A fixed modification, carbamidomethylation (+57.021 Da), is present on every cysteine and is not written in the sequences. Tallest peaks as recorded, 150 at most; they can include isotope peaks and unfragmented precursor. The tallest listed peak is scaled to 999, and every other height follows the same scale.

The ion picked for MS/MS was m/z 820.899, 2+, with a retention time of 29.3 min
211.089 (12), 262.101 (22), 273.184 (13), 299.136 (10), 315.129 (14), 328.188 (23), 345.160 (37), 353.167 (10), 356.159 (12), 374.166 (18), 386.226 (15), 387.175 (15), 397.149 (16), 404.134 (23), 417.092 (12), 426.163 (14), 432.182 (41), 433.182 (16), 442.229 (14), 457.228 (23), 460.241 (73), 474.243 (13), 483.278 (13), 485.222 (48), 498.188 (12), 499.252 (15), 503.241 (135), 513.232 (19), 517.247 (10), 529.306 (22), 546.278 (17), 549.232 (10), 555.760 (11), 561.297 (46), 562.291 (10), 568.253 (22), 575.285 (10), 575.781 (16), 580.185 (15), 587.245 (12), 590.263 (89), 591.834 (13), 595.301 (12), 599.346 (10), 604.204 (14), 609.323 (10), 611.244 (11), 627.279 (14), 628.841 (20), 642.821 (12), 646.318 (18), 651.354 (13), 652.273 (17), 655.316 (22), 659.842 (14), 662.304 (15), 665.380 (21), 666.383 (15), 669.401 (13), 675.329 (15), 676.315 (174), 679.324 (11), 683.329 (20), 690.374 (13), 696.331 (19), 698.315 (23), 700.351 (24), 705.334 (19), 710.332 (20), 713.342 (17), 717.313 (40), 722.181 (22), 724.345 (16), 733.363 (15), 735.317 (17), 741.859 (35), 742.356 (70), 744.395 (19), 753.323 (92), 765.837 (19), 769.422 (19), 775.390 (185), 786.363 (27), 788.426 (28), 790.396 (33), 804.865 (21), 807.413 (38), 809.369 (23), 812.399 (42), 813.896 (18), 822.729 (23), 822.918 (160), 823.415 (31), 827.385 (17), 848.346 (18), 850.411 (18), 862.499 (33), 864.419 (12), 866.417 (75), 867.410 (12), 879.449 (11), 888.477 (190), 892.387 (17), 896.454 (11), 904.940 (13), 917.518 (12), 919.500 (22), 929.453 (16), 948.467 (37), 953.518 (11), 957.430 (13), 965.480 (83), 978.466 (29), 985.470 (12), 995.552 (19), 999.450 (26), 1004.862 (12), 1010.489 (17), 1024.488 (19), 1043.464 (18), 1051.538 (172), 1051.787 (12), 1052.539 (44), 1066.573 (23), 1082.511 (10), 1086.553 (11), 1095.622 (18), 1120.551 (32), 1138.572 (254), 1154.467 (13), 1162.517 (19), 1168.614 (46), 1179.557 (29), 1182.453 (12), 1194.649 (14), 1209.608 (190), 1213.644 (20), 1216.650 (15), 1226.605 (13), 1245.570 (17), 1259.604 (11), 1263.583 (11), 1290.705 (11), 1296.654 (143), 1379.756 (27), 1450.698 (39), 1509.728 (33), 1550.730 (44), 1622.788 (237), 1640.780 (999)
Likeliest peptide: TGWSASYLVDTPTDK
Confidence: firm
PTMs: none | Calculated mass: 1639.7730 Da | Cleavages seen: 10 of 14 | Organism: Phytophthora nicotianae | Stretches of unproven order: T1-G2, P12-K15
Identified fragments: 460.241 y4, 561.297 y5, 676.315 y6, 775.390 y7, 888.477 y8, 1051.538 y9, 1138.572 y10, 1209.608 y11, 1296.654 y12, 741.859 y13(2+), 345.160 b3, 432.182 b4, 590.263 b6, 753.323 b7, 866.417 b8, 965.480 b9, 442.229 y4-H2O, 1120.551 y10-H2O, 733.363 y13-NH3(2+), 485.222 b5-H2O, 735.317 b7-H2O, 812.399 precursor-NH3(2+), 328.188 internal LVD, 433.182 b4 13C, 1052.539 y9 13C

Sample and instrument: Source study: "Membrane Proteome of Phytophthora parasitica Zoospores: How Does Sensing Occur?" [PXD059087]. Taxon: Phytophthora nicotianae. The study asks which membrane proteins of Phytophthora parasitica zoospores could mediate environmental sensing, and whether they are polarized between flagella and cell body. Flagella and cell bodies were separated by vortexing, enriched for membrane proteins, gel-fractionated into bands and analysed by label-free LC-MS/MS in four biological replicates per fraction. The sample: material: zoospore flagella membrane fraction; time: zoospore stage; medium: V8 liquid medium, then 2% water agar for 7 days, zoospores released in water; extract: membrane-enriched (Mem-PER), SDS-PAGE gel band in-gel tryptic digest. Digested with trypsin. The instrument used was timsTOF Pro.